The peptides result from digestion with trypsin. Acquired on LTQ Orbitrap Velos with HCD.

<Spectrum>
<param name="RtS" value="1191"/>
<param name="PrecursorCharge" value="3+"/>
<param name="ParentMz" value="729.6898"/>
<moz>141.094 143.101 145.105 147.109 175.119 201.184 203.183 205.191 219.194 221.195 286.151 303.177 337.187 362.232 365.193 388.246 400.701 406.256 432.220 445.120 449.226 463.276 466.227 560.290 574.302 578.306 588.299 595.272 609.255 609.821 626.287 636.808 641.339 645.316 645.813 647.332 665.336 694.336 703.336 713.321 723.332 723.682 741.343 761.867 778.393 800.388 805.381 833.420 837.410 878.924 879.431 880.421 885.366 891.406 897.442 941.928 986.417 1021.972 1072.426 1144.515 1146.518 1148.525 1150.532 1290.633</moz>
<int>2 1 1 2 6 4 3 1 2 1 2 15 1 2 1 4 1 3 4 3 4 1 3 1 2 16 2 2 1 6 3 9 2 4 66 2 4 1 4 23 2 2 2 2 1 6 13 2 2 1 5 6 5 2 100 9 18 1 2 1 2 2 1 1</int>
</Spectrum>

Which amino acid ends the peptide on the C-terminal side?
R, arginine.

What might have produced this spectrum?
{"(+304.21)-TGDSPAGREDPPAAEEQR": "99%"}

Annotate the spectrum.
175.119 y1; 286.151 y2-17; 303.177 y2; 337.187 PPAA internal; 400.701 y7(2+); 406.256 b1; 432.220 y3; 449.226 y8(2+); 463.276 b2; 466.227 PPAAE internal; 560.290 b3-18; 578.306 b3; 588.299 b9(2+); 595.272 PPAAEE internal; 626.287 PAGRED internal; 636.808 b10-18(2+); 645.813 b10(2+); 647.332 b4-18; 665.336 b4; 694.336 b11(2+); 703.336 y6; 723.682 prec-18(3+); 761.867 y14(2+); 778.393 b13(2+); 800.388 y7; 805.381 y15(2+); 833.420 b6; 879.431 y8-18; 880.421 y8-17; 891.406 y17(2+); 897.442 y8; 1290.633 b10

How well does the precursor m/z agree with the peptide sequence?
Theoretical m/z = 729.6908, thus error = -1.4 ppm.

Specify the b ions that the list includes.
b1, b2, b3, b4, b6, b9, b10, b11 and b13.

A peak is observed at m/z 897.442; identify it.
The peak at m/z 897.442 is assigned to y8, which represents the last 8 residues (PPAAEEQR), charge 1+.